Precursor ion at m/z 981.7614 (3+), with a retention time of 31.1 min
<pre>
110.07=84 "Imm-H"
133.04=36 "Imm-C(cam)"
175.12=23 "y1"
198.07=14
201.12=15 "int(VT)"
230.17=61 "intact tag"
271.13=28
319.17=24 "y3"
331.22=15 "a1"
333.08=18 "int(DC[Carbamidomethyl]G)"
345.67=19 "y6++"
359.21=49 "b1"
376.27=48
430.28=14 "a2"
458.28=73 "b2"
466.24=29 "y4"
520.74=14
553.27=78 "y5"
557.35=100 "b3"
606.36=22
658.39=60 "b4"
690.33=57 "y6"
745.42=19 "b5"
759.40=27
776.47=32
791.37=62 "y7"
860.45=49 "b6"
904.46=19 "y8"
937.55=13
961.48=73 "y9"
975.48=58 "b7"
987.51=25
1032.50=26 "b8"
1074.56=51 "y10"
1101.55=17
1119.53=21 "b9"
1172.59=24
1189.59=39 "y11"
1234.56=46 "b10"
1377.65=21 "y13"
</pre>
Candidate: [TMT6plex]-EVVTSDDGSDC[Carbamidomethyl]GDGMDLGLTHSFSGR 99%
Precursor mass error: -8.1 ppm
Backbone bonds with an ion: 21 of 25
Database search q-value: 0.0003
Order taken from the database: C11-D13, G14-M15, S24-G25

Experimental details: The enzyme used for digestion was trypsin. MS2 fragmentation method: HCD.